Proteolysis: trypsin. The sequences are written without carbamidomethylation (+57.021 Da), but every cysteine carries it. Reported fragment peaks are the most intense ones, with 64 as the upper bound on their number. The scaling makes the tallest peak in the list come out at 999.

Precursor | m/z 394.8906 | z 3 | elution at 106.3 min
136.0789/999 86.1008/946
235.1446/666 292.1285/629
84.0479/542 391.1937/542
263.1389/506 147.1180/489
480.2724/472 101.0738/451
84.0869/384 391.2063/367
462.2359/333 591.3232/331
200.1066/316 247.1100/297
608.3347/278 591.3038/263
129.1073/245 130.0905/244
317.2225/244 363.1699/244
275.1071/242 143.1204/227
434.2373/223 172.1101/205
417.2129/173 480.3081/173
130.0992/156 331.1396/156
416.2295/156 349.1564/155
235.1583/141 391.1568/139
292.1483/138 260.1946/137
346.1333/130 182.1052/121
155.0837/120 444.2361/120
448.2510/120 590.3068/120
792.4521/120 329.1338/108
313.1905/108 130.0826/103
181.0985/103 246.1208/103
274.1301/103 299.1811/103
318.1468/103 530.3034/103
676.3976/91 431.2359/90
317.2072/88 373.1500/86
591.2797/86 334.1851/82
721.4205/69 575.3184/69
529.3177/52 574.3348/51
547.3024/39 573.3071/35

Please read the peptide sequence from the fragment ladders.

In neutral form, the 3+ precursor at m/z 394.8906 has a mass of 1181.650 Da.

y ladder (C-terminus first), start = water + proton (19.018):
y2 260.1946: +241.1768 = maybe K + L/I; order not shown
y3 317.2225: +57.0279 = G
y4 480.2724: +163.0499 = Y
y5 608.3347: +128.0623 = Q
y6 721.4205: +113.0858 = L/I
y7 792.4521: +71.0316 = A
MH+ exceeds the last y ion by 390.21, corresponding to an unassigned stretch

Start at 1.007 (a proton) and follow the b series from the N-terminus:
b2 263.1389: +262.1316 = maybe V + Y; order not shown
b3 391.1937: +128.0548 = Q
b4 462.2359: +71.0422 = A
b5 575.3184: +113.0825 = L/I

The steps fix <gap 262.1316>QALQYG<gap 241.1768>, where a mass stands for residues that they leave open. L is written for L/I.

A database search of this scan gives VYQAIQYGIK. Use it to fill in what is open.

262.1316 = VY (calculated 262.132)
241.1768 = IK (calculated 241.179)
Whole peptide: calculated 1181.644 Da, measured 1181.650.

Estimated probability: 99%
Fragment annotation: a2 = 235.1446, y2 = 260.1946, b2 = 263.1389, y3 = 317.2225, b3 = 391.1937, a4 = 434.2373, b4 = 462.2359, y4 = 480.2724, b5 = 575.3184, y5-NH3 = 591.3232, y5 = 608.3347, y6 = 721.4205, y7 = 792.4521